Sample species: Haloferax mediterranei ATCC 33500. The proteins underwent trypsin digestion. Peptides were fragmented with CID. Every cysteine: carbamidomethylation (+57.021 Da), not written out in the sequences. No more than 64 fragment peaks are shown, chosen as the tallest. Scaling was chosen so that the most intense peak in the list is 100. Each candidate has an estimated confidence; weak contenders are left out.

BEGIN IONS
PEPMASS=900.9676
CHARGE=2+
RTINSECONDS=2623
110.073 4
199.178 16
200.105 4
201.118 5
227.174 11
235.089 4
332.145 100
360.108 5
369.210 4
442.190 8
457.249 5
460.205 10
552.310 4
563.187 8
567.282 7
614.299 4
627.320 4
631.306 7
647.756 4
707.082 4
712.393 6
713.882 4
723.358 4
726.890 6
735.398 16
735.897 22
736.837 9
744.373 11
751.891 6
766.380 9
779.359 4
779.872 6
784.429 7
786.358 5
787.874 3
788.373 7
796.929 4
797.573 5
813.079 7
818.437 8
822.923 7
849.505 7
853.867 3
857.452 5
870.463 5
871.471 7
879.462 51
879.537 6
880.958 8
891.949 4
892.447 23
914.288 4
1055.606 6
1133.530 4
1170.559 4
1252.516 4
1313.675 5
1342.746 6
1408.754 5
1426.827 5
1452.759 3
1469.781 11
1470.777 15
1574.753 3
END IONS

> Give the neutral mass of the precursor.
It comes to 1799.921 Da, via (m/z − 1.00728) × 2.

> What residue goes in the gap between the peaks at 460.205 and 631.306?
A gap of 171.101 fits lysine (K) with carbamylation, residue mass 171.101.

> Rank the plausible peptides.
LISPSAVHHIDK[Carbamyl]QPSE
Estimated confidence: probable

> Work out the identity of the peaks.
332.15 [y3], 892.45 [p-NH3++], 735.90 [b13++ iso1], 199.18 [a2], 735.40 [b13++], 1470.78 [b13 iso1], 227.17 [b2], 1469.78 [b13], 744.37 [y13++], 460.21 [y4], 442.19 [y4-H2O], 818.44 [b15-H2O++], 631.31 [y5], 726.89 [b13-NH3++], 1055.61 [b10], 110.07 [immonium H], 235.09 [y2], 891.95 [p-H2O++], 779.36 [y14-NH3++], 1133.53 [y9], 787.87 [y14++], 1452.76 [b13-NH3], 1574.75 [y14]

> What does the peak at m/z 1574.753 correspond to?
mz=1574.753; ion=y14; description=the last 14 residues (SPSAVHHIDKQPSE), charge 1+